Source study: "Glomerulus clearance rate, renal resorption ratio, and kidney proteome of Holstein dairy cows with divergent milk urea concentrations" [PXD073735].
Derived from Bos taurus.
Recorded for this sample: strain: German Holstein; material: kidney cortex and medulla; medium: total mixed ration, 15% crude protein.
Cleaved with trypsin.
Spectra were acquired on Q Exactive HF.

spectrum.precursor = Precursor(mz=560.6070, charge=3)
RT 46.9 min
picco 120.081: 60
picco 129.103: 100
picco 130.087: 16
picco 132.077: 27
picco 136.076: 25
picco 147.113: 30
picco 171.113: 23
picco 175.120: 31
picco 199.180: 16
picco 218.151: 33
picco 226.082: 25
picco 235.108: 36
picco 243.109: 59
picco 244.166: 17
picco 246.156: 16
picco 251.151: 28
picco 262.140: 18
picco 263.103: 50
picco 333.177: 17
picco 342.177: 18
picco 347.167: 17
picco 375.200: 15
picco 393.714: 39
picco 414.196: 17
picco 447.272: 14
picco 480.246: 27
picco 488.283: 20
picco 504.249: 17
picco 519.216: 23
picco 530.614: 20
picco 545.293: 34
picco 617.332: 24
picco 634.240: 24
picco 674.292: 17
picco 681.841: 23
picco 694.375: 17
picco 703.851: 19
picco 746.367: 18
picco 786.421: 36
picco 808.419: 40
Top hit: NQVAM[+15.9949]NPTNTIFDAK (prob. 99%)
Matched intensity: 43%
Source protein: Heat shock-related 70 kDa protein 2 (HSPA2, P34933)
Protein's organism: Bos taurus
Measured neutral mass: 1678.799 Da
Order taken from the database: N1-Q2, A4-N6, P7-T8, T10-I11
Peak assignments: 147.11 = y1 +K, 218.15 = y2 +A, 333.18 = y3 +D, 480.25 = y4 +F, 694.38 = y6 +TI, 808.42 = y7 +N, 243.11 = b2 +NQ, 342.18 = b3 +V, 674.29 = b6 +AM[+15.9949]N, 129.10 = y1-H2O, 130.09 = y1-NH3, 226.08 = b2-NH3, 414.20 = int(PTNT), 120.08 = imm. F
Probably mixed in: IHPVPFNQEELEAR/3 at m/z 560.29, with 175.12 = y1, 246.16 = y2, 251.15 = b2, 375.20 = y3, 447.27 = b4, 488.28 = y4, 746.37 = y6